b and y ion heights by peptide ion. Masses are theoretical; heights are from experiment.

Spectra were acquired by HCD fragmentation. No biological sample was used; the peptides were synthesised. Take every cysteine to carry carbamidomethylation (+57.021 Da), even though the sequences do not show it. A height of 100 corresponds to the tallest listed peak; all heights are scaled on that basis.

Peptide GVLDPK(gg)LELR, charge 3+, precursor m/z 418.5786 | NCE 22
157.097	12	b2
175.119	1	y1
270.181	3	b3
288.203	5	y2
385.208	3	b4
386.737	1	y5²⁺
417.246	8	y3
435.264	100	y6²⁺
492.777	15	y7²⁺
530.330	11	y4
540.308	2	b9²⁺
549.319	34	y8²⁺
724.399	1	b6
772.468	1	y5
869.520	8	y6

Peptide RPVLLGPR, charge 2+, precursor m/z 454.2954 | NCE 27
175.119	17	y1
254.161	4	b2
272.172	4	y2
329.193	6	y3
353.230	3	b3
376.245	20	y7²⁺
442.277	6	y4
466.314	10	b4
555.361	11	y5
579.398	27	b5
636.419	29	b6
654.430	8	y6
733.472	9	b7
751.482	100	y7

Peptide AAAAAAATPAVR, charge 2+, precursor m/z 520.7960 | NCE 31
143.081	36	b2
175.119	18	y1
214.119	82	b3
285.156	58	b4
343.203	1	y7²⁺
345.224	1	y3
356.193	40	b5
378.722	2	y8²⁺
427.230	19	b6
442.277	32	y4
498.267	3	b7
543.325	41	y5
599.315	1	b8
614.362	77	y6
685.399	100	y7
696.367	1	b9
756.436	83	y8
827.473	29	y9
898.510	11	y10

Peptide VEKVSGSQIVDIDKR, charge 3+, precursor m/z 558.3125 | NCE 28
152.111	8	y2²⁺
175.119	12	y1
229.118	31	b2
266.166	8	y4²⁺
303.214	62	y2
323.680	15	y5²⁺
357.213	12	b3
373.214	35	y6²⁺
408.217	23	b8²⁺
418.241	12	y3
429.756	12	y7²⁺
456.282	19	b4
464.759	15	b9²⁺
531.325	23	y4
537.301	4	y9²⁺
543.314	8	b5
565.812	15	y10²⁺
571.806	4	b11²⁺
600.335	4	b6
609.328	81	y11²⁺
646.352	92	y5
658.862	81	y12²⁺
685.862	8	b13²⁺
687.367	8	b7
722.910	100	y13²⁺
745.420	92	y6
787.431	23	y14²⁺
815.426	50	b8
858.504	27	y7
928.510	19	b9
1142.605	8	b11

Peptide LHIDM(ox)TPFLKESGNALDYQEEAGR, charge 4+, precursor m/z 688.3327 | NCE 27
232.140	7	y2
251.150	12	b2
303.178	10	y3
345.164	5	y6²⁺
364.234	7	b3
426.696	14	y7²⁺
432.220	24	y4
557.612	14	b15³⁺
561.263	67	y5
689.321	36	y6
727.344	17	b6
743.374	12	b13²⁺
800.395	45	b14²⁺
835.914	69	b15²⁺
852.385	31	y7
892.456	17	b16²⁺
949.969	100	b17²⁺
967.412	62	y8
971.466	10	b8
1031.501	10	b18²⁺
1080.496	2	y9
1084.550	17	b9
1095.530	2	b19²⁺